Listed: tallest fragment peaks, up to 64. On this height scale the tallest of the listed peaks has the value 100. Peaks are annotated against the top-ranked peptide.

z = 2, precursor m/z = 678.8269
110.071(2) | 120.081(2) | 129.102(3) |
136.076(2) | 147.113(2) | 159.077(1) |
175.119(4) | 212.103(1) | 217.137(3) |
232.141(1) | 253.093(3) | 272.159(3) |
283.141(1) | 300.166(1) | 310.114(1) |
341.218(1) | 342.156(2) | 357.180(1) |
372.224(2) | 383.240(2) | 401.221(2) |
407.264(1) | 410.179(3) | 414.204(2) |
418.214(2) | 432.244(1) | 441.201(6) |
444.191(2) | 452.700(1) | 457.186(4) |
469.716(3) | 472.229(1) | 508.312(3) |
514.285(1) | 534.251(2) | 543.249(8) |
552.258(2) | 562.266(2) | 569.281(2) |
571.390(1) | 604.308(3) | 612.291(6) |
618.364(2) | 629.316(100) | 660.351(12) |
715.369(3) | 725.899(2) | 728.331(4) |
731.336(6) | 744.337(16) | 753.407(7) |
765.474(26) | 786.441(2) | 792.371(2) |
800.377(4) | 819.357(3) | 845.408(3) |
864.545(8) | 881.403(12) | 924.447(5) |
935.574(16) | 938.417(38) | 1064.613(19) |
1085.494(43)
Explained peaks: 175.119 = y1+ | 232.141 = y2+ | 418.214 = y3+ | 629.316 = y5+ | 744.337 = y6+ | 881.403 = y7+ | 441.201 = y7++ | 938.417 = y8+ | 469.716 = y8++ | 1085.494 = y9+ | 543.249 = y9++ | 159.077 = b2+ | 272.159 = b3+ | 728.331 = b7+ | 612.291 = y5-NH3+ | 534.251 = y9-H2O++ | 401.221 = b4-H2O+ | 212.103 = PN internal | 253.093 = HD internal | 310.114 = GHD internal | 342.156 = FGH internal | 457.186 = FGHD internal | 110.071 = imm(H) | 120.081 = imm(F)
Top hit: SAIFGHDPNWGR
Match probability: 0.99
Mods: none
Share of listed intensity explained: 62%
Bonds covered: 9 of 11
Protein: Arginine biosynthesis protein (A6XGV5)
Residues the ladder does not order: S1-A2, P8-N9

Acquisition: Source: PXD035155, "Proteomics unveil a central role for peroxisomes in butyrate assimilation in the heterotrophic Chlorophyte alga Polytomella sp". Sample source (organism): Polytomella sp. SAG 198.80. Total cell proteins stacked in 12% SDS-PAGE, in-gel trypsin digestion; nanoLC-MS/MS on Ultimate 3000 RSLCnano with C18 column (80 min gradient) and Q Exactive HF; label-free MS1 quantification. Sample conditions: strain: SAG 198.80; material: cells; medium: HBP medium with butyrate (1 gC/L); time: exponential growth phase. Proteolysis was carried out with trypsin. Mass spectrometer: Q Exactive HF.